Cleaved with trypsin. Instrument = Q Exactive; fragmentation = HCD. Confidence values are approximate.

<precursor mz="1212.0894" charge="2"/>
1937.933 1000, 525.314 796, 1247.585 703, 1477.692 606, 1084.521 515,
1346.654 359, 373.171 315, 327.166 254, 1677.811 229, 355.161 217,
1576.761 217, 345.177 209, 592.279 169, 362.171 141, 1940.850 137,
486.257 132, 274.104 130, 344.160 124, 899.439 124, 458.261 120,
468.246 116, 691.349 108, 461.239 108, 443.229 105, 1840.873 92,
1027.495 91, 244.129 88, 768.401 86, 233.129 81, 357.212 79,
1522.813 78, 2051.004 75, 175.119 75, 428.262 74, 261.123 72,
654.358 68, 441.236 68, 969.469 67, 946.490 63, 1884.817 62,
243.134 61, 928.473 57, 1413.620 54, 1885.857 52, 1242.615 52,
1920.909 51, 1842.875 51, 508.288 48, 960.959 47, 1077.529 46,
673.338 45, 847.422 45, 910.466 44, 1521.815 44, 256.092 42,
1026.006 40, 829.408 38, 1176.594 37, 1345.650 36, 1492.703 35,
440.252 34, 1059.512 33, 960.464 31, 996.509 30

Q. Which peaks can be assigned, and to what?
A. 175.119 -> y1; 233.129 -> int PY-CO; 244.129 -> int SGV; 256.092 -> b3-H2O; 261.123 -> int PY; 274.104 -> b3; 344.160 -> int PYT-H2O; 345.177 -> a4; 355.161 -> b4-H2O; 357.212 -> int SGVL; 362.171 -> int PYT; 373.171 -> b4; 428.262 -> y4; 458.261 -> a5; 461.239 -> int PYTV; 468.246 -> b5-H2O; 486.257 -> b5; 508.288 -> y5-NH3; 525.314 -> y5; 592.279 -> int PYTVM; 654.358 -> y6; 691.349 -> int PYTVMV; 768.401 -> y7; 829.408 -> b8-H2O; 847.422 -> b8; 899.439 -> y8; 928.473 -> b9-H2O; 946.490 -> b9; 960.464 -> y17-H2O^2; 960.959 -> y17-NH3^2; 969.469 -> y17^2; 1026.006 -> y18^2; 1027.495 -> y9; 1059.512 -> b10-H2O; 1077.529 -> b10; 1084.521 -> y10; 1176.594 -> b11; 1247.585 -> y11; 1346.654 -> y12; 1477.692 -> y13; 1576.761 -> y14; 1677.811 -> y15; 1840.873 -> y16; 1920.909 -> y17-NH3; 1937.933 -> y17; 2051.004 -> y18

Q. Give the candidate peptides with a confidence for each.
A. ESGVLPYTVMVYGQMNEPPGVR
Confidence: 99%

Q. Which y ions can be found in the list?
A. y1, y4, y5, y6, y7, y8, y9, y10, y11, y12, y13, y14, y15, y16, y17 and y18.